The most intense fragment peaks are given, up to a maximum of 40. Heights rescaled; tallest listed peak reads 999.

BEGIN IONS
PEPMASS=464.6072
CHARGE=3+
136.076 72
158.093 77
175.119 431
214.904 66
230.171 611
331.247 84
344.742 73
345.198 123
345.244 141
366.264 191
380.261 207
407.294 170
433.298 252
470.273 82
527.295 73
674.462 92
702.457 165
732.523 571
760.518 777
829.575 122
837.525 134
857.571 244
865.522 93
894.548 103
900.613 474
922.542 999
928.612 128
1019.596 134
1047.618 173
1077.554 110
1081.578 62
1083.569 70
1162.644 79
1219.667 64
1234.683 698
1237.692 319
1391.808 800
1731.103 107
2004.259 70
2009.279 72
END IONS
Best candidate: (tmt)-DK(tmt)YGPPTR
Confidence: firm
Could also be: none close
Mods: a TMT 6/10/11-plex tag on the N-terminus and a TMT 6/10/11-plex tag on K2
Molecular formula: C57[13C]8H104N14[15N]2O17
Monoisotopic mass: 1390.7974 Da
Precursor error: +1.7 ppm
Explained intensity: 45%
Backbone bonds with an ion: 6 of 7
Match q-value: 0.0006
Labelled peaks: 136.076 (Imm-Y), 158.093 (y1-NH3), 175.119 (y1), 230.171 (cleaved tag), 345.198 (b1), 470.273 (y4), 527.295 (y5), 674.462 (a2), 702.457 (b2), 837.525 (a3), 865.522 (b3), 894.548 (a4), 922.542 (b4), 1019.596 (b5), 1047.618 (y7), 1391.808 (precursor)

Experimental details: Organism(s): Homo sapiens. The sample: strain: iPSC line with NKX2-1 GFP and SFTPC tdTomato reporters; material: iPSC-derived alveolar epithelial type 2 cells; genotype: doxycycline-inducible KRAS G12D in AAVS1; extract: whole proteome; tmt mix: doxycycline vs vehicle. Protease: trypsin. The measurements were made on Q Exactive HF-X. Processing: isotope clusters collapsed and converted to charge 1; other peaks left as measured.